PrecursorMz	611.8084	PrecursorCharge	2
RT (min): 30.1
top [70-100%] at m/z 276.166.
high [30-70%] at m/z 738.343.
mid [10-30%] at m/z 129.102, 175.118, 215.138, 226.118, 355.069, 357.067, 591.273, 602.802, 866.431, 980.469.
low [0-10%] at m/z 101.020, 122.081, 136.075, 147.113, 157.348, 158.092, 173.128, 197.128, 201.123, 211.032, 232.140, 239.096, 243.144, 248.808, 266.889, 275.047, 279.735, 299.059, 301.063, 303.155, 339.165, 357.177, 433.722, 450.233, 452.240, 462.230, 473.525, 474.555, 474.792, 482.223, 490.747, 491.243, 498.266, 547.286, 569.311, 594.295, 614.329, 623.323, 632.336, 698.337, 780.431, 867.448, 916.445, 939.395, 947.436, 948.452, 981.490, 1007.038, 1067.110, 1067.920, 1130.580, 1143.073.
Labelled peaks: [(158.09, "y(1)-NH3"), (175.12, "y(1)"), (215.14, "a(2)"), (243.14, "internal NK"), (276.17, "y(2)"), (339.17, "b(3)-H2O"), (357.18, "b(3)"), (433.72, "y(7)++"), (462.23, "y(4)"), (482.22, "y(8)-NH3++"), (490.75, "y(8)++"), (547.29, "y(9)++"), (591.27, "y(5)"), (602.80, "precursor-H2O++"), (614.33, "b(5)-H2O"), (632.34, "b(5)"), (738.34, "y(6)"), (866.43, "y(7)"), (947.44, "b(8)"), (980.47, "y(8)")]
Peptide: ELNKFEADTR - 0.99
Modifications: none
Theoretical neutral mass: 1221.5990 Da
Explained intensity: 54%
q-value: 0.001
Organism: Marchantia polymorpha
Neutral mass: 1221.602 Da
Peptide ends: one end was not made by the enzyme
Order not shown by the fragments: A7-D8

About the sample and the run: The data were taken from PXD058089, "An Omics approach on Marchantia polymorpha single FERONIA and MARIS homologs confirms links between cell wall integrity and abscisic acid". Sample species: Marchantia polymorpha. Sample details: run type: fraction series; material: thallus with rhizoids; pooled conditions: Tak-1, Tak-2, Mpfer-1, Mpmri-1; extract: strong cation exchange fractionation; fraction: SCX fraction 6. enzyme=trypsin. The instrument in this experiment was Q Exactive Plus; ions were fragmented by HCD.